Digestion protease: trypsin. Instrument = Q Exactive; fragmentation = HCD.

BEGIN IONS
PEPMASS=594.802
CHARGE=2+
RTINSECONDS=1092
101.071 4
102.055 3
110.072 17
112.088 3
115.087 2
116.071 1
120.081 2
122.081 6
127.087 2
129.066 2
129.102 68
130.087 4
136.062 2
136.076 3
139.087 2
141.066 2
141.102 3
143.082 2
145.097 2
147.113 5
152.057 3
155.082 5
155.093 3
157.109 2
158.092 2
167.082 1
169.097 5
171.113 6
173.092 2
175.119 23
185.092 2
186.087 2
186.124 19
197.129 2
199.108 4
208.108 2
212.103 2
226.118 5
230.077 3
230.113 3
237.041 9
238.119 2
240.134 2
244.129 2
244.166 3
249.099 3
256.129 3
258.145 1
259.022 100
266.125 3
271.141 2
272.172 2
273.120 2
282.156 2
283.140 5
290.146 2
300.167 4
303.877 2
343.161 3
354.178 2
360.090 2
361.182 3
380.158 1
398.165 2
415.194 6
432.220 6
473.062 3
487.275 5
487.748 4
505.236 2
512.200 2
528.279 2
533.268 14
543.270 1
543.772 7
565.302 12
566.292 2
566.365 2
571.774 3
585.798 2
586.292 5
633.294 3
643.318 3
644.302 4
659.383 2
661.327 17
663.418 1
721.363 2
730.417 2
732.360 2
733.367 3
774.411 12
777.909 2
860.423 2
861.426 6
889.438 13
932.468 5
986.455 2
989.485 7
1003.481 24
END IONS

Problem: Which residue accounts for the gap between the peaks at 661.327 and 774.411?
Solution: Here the gap is 113.084, a match for leucine or isoleucine (L/I) with its residue mass of 113.084.

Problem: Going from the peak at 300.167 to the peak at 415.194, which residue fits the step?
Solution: For a gap of 115.027, the match is aspartate (D), with residue mass 115.027.

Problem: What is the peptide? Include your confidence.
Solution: GKNDLQTAADR
Posterior probability: 0.99

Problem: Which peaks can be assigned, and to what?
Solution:
101.071 → imm(Q)
112.088 → imm(R-NH3)
157.109 → y1-H2O
158.092 → y1-NH3
169.097 → b2-NH3
175.119 → y1
186.124 → b2
226.118 → TAA-H2O internal
244.129 → TAA internal
256.129 → b5-NH3++
272.172 → a3
273.120 → y2-NH3
282.156 → b3-H2O
283.140 → b3-NH3
290.146 → y2
300.167 → b3
343.161 → NDL internal
361.182 → y3
398.165 → b4-NH3
415.194 → b4
432.220 → y4
528.279 → b5
533.268 → y5
566.292 → y10++
585.798 → precursor-H2O++
586.292 → precursor-NH3++
643.318 → y6-H2O
644.302 → y6-NH3
661.327 → y6
774.411 → y7
889.438 → y8
986.455 → y9-NH3
1003.481 → y9

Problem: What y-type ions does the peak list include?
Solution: y1, y2, y3, y4, y5, y6, y7, y8, y9 and y10.

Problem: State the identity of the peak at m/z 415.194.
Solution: Identity of m/z 415.194: b4 - the first 4 residues (GKND), charge 1+.

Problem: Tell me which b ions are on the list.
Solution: b2, b3, b4 and b5.

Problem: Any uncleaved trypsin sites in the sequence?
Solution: Number missed: 1, directly after K2.